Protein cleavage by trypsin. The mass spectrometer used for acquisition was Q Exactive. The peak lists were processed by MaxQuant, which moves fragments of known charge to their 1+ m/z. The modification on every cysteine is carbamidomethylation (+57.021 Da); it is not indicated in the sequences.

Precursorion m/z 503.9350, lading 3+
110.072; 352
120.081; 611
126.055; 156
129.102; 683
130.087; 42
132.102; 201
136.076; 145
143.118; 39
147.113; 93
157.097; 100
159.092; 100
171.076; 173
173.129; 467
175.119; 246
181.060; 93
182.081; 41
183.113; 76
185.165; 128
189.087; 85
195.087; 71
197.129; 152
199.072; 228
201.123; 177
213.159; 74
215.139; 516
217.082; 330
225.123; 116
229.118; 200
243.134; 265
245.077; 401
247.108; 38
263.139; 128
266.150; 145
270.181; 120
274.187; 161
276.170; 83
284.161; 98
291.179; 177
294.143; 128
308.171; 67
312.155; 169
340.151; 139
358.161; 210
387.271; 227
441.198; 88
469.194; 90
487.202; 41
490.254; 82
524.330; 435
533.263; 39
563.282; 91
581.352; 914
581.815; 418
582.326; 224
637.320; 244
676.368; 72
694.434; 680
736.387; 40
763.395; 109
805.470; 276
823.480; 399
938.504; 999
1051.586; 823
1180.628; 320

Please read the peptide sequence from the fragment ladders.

The precursor m/z of 503.9350 at charge 3+ translates to a neutral mass of 1508.783 Da.

We read the y series from the C-terminus, starting from water plus a proton (19.018):
y1 175.119: +156.101 = R
y2 274.187: +99.068 = V
y3 387.271: +113.084 = L/I
y4 524.330: +137.059 = H
y5 581.352: +57.022 = G
y6 694.434: +113.082 = L/I
y7 823.480: +129.046 = E
y8 938.504: +115.024 = D
y9 1051.586: +113.082 = L/I
y10 1180.628: +129.042 = E
Subtract the last y ion from the whole peptide (MH+): 329.16 = a gap (residues unknown)

Partial sequence: [329.16 Da]ELDELGHLVR. I and L are not distinguished.

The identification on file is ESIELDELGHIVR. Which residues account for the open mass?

ESI accounts for the 329.16 gap (calc. 329.159).
Peptide mass: 1508.783 Da (calculated).

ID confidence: confident, 99%
Fragment assignments: 175.119 y1 +R, 274.187 y2 +V, 387.271 y3 +I, 524.330 y4 +H, 581.352 y5 +G, 291.179 y5++, 694.434 y6 +L, 823.480 y7 +E, 938.504 y8 +D, 1051.586 y9 +L, 1180.628 y10 +E, 217.082 b2 +ES, 805.470 y7-H2O, 581.815 y10-H2O++, 199.072 b2-H2O, 312.155 b3-H2O, 441.198 b4-H2O, 189.087 a2, 173.129 internal-SI-CO, 183.113 internal-SI-H2O, 185.165 internal-IV-CO, 195.087 internal-GH, 201.123 internal-SI, 213.159 internal-IV, 215.139 internal-IE-CO, 225.123 internal-IE-H2O, 229.118 internal-LD, 243.134 internal-IE, 245.077 internal-DE, 308.171 internal-LGH, 340.151 internal-ELD-H2O, 358.161 internal-ELD, 487.202 internal-ELDE, 110.072 immonium H